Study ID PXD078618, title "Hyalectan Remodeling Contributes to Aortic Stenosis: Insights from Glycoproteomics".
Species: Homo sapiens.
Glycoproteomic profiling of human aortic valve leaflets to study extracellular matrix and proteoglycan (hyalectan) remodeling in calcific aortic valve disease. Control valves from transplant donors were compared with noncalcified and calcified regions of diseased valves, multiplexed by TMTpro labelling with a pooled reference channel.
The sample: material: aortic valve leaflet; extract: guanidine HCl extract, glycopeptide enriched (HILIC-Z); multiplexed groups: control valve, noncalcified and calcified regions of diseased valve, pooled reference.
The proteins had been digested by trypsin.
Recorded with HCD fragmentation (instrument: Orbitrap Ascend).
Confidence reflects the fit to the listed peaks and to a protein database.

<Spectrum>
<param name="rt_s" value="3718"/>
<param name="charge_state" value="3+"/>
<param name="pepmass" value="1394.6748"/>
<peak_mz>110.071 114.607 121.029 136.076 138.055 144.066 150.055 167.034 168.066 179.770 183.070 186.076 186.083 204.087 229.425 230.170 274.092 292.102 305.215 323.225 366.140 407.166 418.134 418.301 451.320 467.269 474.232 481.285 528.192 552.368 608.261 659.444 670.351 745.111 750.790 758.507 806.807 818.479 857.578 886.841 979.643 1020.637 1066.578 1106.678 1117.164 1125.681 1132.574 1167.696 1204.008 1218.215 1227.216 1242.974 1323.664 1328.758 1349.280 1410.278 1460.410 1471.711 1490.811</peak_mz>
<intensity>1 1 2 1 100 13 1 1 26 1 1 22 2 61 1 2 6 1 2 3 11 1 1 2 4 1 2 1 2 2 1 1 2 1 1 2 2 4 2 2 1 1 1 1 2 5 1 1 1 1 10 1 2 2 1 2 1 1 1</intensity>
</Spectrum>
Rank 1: (+304.21)-LLQVVYLHSNNITK(+304.21) with an N-glycan of about 1931 Da, composition not settled, taking the precursor as the M+1 isotope peak
Est. probability: 0.90
Observed mass: 4181.003 Da
Labelled peaks: {"110.071": "imm. H", "136.076": "imm. Y", "138.055": "HexNAc fragment", "144.066": "HexNAc fragment", "168.066": "HexNAc-2H2O", "186.076": "HexNAc-H2O", "204.087": "HexNAc", "305.215": "cleaved tag", "366.140": "HexHexNAc", "418.301": "b1", "451.320": "y1", "528.192": "Hex2HexNAc", "552.368": "y2", "659.444": "b3", "750.790": "Y0³⁺", "758.507": "b4", "818.479": "Y1³⁺", "857.578": "b5", "1020.637": "b6", "1125.681": "Y0²⁺", "1227.216": "Y1²⁺", "1328.758": "Y2²⁺", "1490.811": "Y4²⁺"}